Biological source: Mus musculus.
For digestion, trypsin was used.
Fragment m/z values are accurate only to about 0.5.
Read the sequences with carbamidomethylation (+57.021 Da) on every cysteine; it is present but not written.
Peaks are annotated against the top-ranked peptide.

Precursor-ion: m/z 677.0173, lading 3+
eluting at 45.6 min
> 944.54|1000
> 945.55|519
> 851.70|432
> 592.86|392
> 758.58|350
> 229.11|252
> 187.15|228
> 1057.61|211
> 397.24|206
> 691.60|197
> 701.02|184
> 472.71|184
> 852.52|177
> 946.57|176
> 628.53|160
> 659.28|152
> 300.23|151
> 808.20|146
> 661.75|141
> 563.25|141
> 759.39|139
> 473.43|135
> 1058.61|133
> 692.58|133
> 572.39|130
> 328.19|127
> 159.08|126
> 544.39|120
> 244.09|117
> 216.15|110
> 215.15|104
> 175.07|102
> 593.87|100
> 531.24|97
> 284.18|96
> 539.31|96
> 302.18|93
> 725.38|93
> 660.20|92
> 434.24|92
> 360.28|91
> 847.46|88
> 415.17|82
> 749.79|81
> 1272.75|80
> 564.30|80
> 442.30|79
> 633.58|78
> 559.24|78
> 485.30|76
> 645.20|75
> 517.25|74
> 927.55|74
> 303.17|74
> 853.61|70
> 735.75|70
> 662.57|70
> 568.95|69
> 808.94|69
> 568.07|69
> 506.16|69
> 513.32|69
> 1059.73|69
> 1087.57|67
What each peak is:
| m/z | ion |
|---|---|
| 175.07 | y1 +R |
| 434.24 | y3 +VC |
| 563.25 | y4 +E |
| 847.46 | y7 +GVK |
| 944.54 | y8 +P |
| 1057.61 | y9 +L |
| 592.86 | y10 2+ +K |
| 1272.75 | y11 +S |
| 701.02 | y12 2+ +Q |
| 758.58 | y13 2+ +D |
| 506.16 | y13 3+ |
| 808.20 | y14 2+ +V |
| 539.31 | y14 3+ |
| 851.70 | y15 2+ +S |
| 568.07 | y15 3+ |
| 229.11 | b2 +[+42.0106]-AD |
| 328.19 | b3 +V |
| 415.17 | b4 +S |
| 927.55 | y8-NH3 |
| 397.24 | b4-H2O |
| 300.23 | a3 |
| 725.38 | b14-NH3 2+ or b14-H2O 2+ |
| 945.55 | y8 M+1 |
| 1058.61 | y9 M+1 |
Peptide matches:
1) [+42.0106]-ADVSVDQSKLPGVKEVCR (prob. 0.99)
Modified residues: acetylation on the N-terminus
Theoretical neutral mass: 2028.0310 Da
Precursor mass error: -0.5 ppm
Share of listed intensity explained: 54%
Bond coverage: 13 of 17
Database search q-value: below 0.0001
Organism: Mus musculus
Precursor neutral mass: 2028.030 Da
Order not shown by the fragments: A1-D2, G12-K14, V16-C17